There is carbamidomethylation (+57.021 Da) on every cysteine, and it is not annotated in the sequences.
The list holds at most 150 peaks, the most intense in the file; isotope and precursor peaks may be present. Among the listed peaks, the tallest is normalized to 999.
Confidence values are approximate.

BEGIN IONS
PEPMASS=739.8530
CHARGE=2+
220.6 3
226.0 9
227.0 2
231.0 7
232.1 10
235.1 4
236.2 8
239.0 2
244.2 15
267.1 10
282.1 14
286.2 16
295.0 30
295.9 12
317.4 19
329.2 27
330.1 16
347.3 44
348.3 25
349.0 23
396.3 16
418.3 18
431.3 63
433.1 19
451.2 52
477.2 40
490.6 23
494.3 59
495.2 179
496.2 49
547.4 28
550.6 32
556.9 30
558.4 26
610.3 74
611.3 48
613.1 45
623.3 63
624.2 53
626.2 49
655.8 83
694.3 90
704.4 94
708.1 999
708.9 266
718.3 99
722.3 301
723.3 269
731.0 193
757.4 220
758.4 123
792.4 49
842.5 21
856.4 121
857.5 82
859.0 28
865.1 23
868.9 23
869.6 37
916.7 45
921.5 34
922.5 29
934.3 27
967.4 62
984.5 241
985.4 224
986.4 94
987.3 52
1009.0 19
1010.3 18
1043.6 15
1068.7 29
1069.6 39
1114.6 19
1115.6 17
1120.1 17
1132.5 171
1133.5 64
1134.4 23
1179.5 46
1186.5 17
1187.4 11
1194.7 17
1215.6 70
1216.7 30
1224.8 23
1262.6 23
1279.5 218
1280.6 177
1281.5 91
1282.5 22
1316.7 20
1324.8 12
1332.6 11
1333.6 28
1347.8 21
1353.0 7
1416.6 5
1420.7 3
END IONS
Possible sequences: {"AKFFEVFDNSM(+15.99)K": 0.99}
Elemental formula: C68H99N15O20S | Calculated mass: 1477.6912 Da | Bonds covered: 8 of 11 | Protein: Transformation/transcription domain-associated protein (TRRAP, Q9Y4A5) | Organism: Homo sapiens | Observed mass: 1477.691 Da | Order not shown by the fragments: A1-K2, N9-M11
Labelled peaks: 722.3 (b6); 984.5 (b8); 985.4 (y8); 757.4 (y6); 1279.5 (y10); 731.0 (prec-H2O++); 495.2 (y4); 1280.6 (y10 13C); 1132.5 (y9); 758.4 (y6 13C); 856.4 (y7); 986.4 (y8 13C); 704.4 (b6-H2O or y11++); 694.3 (a6); 857.5 (y7 13C); 610.3 (y5); 1133.5 (y9 13C); 623.3 (b5); 494.3 (b4); 496.2 (y4 13C); 347.3 (b3); 869.6 (b7); 329.2 (b3-H2O); 1262.6 (y10-NH3); 1332.6 (b11)

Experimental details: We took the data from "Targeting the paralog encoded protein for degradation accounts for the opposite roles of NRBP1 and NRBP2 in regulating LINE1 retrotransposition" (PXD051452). The sample was obtained from Homo sapiens. Sample conditions: strain: MCF-7; material: cells; extract: immunoprecipitate, in-gel trypsin digest. For digestion, trypsin was used. Fragment masses are of low resolution, good to about 0.5 m/z.